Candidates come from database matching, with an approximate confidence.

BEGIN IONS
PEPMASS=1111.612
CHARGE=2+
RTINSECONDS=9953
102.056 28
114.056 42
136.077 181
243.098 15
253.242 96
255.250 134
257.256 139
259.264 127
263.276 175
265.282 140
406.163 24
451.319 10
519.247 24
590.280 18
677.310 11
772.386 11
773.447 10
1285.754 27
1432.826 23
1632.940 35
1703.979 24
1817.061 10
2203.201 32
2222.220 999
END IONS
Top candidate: [+42.0106]-AEYLASIFGTEK[+304.2071]DK[+304.2071] - very strong
Modifications: acetylation on the N-terminus, a TMTpro tag on K12 and a TMTpro tag on K14
Elemental formula: C89[13C]14H162N18[15N]4O31
Neutral mass: 2221.209 Da
Labelled peaks:
102.06 → immonium E
114.06 → b1
136.08 → immonium Y
243.10 → b2
406.16 → b3
451.32 → y1
519.25 → b4
590.28 → b5
677.31 → b6
772.39 → b7-H2O
773.45 → y8^2
1285.75 → y6
1432.83 → y7
1632.94 → y9
1703.98 → y10
1817.06 → y11
2222.22 → parent

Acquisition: This one is from Cricetulus griseus. The sample: run type: fraction series; strain: CHO-K1 GS; material: cells; extract: tryptic peptides, high pH reversed-phase fraction; fraction: fraction 3. Proteolysis was carried out with trypsin. Instrument = timsTOF Pro.